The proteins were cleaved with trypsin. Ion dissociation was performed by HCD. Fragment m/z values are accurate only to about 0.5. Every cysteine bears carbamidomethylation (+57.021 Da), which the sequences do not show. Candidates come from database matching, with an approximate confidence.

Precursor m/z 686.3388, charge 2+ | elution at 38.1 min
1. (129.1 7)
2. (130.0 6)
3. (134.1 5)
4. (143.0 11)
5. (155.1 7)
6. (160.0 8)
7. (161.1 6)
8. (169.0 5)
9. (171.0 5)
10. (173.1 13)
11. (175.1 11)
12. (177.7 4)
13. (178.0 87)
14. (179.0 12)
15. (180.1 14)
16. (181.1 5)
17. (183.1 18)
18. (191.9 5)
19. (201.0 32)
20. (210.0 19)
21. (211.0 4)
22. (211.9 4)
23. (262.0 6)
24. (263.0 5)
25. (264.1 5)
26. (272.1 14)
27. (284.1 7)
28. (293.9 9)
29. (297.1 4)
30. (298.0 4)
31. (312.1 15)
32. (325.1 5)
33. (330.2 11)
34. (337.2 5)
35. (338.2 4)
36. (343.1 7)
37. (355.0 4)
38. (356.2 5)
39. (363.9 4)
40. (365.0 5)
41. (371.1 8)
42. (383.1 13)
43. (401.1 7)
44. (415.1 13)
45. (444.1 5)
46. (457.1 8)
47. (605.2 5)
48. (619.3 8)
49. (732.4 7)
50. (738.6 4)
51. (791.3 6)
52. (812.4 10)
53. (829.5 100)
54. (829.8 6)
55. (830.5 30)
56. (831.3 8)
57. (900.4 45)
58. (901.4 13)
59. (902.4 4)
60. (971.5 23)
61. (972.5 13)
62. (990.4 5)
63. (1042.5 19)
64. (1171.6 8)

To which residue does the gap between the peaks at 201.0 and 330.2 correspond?
The spacing comes out at 129.2. That corresponds to glutamate (E), residue mass 129.0.

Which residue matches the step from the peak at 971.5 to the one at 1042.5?
The gap equals 71.0 and corresponds to alanine (A), which has a residue mass of 71.0.

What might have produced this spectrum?
EAEAAAPLCVNAR
Probability correct: 0.99
Also possible: none

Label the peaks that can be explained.
| m/z | ion |
|---|---|
| 829.5 | y7 |
| 900.4 | y8 |
| 201.0 | b2 |
| 971.5 | y9 |
| 1042.5 | y10 |
| 183.1 | b2-H2O |
| 312.1 | b3-H2O |
| 972.5 | y9 M+1 |
| 415.1 | y7²⁺ |
| 383.1 | b4-H2O |
| 901.4 | y8 M+1 |
| 173.1 | a2 |
| 330.2 | b3 |
| 175.1 | y1 |
| 812.4 | y7-NH3 |
| 1171.6 | y11 |
| 619.3 | y5 |
| 343.1 | y3-NH3 |
| 401.1 | b4 |
| 732.4 | y6 |
| 444.1 | a5 |